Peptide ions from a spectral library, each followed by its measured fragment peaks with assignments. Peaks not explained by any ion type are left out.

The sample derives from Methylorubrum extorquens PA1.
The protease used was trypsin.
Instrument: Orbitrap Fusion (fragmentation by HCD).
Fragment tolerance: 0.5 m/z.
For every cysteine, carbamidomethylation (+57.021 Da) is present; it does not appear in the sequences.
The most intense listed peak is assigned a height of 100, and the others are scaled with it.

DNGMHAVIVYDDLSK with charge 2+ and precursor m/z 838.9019
- 129.1	29 y1-H2O
- 147.2	25 y1
- 234.1	43 y2
- 287.0	34 b3
- 347.2	29 y3
- 527.2	24 a5
- 538.2	12 b5-NH3
- 550.7	18 b10++
- 555.2	54 b5
- 556.2	12 b5 isotope
- 577.3	23 y5
- 598.2	19 a6
- 609.1	22 b6-NH3
- 626.2	80 b6
- 630.5	100 y11++
- 696.1	19 y12++
- 723.2	20 y6-NH3
- 724.7	31 y13++
- 725.4	64 b7
- 726.5	25 b7 isotope
- 740.3	43 y6
- 781.6	52 y14++
- 830.3	77 parent-H2O++
- 934.4	14 y8-H2O
- 937.4	30 b9
- 952.6	73 y8
- 953.5	41 y8 isotope
- 1051.6	79 y9
- 1052.6	19 y9 isotope
- 1122.7	94 y10
- 1123.6	20 y10 isotope
- 1259.7	33 y11
- 1260.7	13 y11 isotope
- 1330.6	31 b12
- 1331.7	12 b12 isotope
Posterior probability: 99%

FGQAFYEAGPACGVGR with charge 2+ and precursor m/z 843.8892
- 175.1	32 y1
- 232.1	20 y2
- 333.2	25 b3
- 404.2	28 b4
- 523.3	15 a5
- 773.4	100 y8
- 774.4	12 y8 isotope
- 914.5	14 b8
- 973.5	42 y10
- 1136.6	38 y11
- 1137.5	20 y11 isotope
- 1283.4	34 y12
- 1284.6	15 y12 isotope
Posterior probability: 99%

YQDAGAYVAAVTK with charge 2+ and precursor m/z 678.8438
- 147.1	19 y1
- 230.1	14 y2-H2O
- 248.1	22 y2
- 264.0	16 a2
- 274.0	21 b2-H2O
- 275.0	50 b2-NH3
- 292.1	93 b2
- 347.2	14 y3
- 407.1	49 b3
- 418.3	15 y4
- 461.3	19 b4-NH3
- 478.3	27 b4
- 489.3	24 y5
- 588.3	37 y6
- 879.5	56 y9
- 1065.6	100 y11
Posterior probability: 99%

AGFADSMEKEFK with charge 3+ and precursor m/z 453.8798
- 120.2	100 Imm-F
- 129.1	25 b2
- 147.1	12 y1
- 294.1	26 y2
- 411.4	12 y10+++
- 423.4	6 y3
- 449.7	35 y7++
- 507.2	26 y8++
- 542.9	38 y9++
- 551.4	11 y4
- 616.5	17 y10++
- 680.4	28 y5
- 791.3	8 b8-H2O
- 811.4	7 y6
- 898.5	17 y7
- 1013.5	15 y8
- 1084.5	10 y9
Posterior probability: 99%

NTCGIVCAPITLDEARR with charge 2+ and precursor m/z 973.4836
- 433.1	8 b4
- 531.3	32 y4
- 546.3	7 b5
- 571.5	13 y10++
- 645.4	7 b6
- 651.3	9 y11++
- 786.2	9 y14++
- 788.5	11 b7-NH3
- 848.5	8 a8
- 859.4	15 b8-NH3
- 866.2	11 y15++
- 965.0	100 parent-H2O++
Posterior probability: 99%